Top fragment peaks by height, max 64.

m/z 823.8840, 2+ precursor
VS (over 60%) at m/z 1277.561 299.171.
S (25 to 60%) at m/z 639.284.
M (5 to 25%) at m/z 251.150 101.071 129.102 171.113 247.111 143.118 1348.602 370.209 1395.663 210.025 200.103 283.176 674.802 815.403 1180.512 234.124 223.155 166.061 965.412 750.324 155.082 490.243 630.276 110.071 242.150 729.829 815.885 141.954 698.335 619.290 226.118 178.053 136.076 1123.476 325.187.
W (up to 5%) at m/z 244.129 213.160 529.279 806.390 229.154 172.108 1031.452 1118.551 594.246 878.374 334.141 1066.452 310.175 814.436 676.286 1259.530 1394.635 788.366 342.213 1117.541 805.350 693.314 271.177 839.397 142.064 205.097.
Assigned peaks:
ion	m/z
y2	247.111
y3	334.141
y4	490.243
y5	619.290
y6	750.324
y7	878.374
y8	965.412
y9	1066.452
y10	1123.476
y11	1180.512
y12	1277.561
y12^2	639.284
y13	1348.602
y13^2	674.802
b2	171.113
b3	299.171
b4	370.209
y12-18	1259.530
y12-18^2	630.276
y14-18^2	729.829
a2	143.118
a3	271.177
a4	342.213
internal PG	155.082
internal QA-28	172.108
internal QA	200.103
internal APG	226.118
internal IQ	242.150
imm Q	101.071
Ranking:
- GIQAPGGTSQMERSPM | near certain
Precursor mass error: -1.1 ppm | Share of listed intensity explained: 66% | Protein: Synaptopodin (SYNPO, Q8N3V7) | Observed mass: 1645.753 Da | Specificity: one end was not made by the enzyme

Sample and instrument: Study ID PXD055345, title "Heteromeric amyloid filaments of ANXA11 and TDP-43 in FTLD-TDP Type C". Sample origin: Homo sapiens. Recorded for this sample: material: prefrontal cortex, sarkosyl-insoluble filament extract; clinical group: FTLD-TDP type C; extract: sarkosyl-insoluble, chymotrypsin digest; fraction: 2. Enzyme: chymotrypsin. The spectra come from Q Exactive Plus, and fragmentation was by HCD.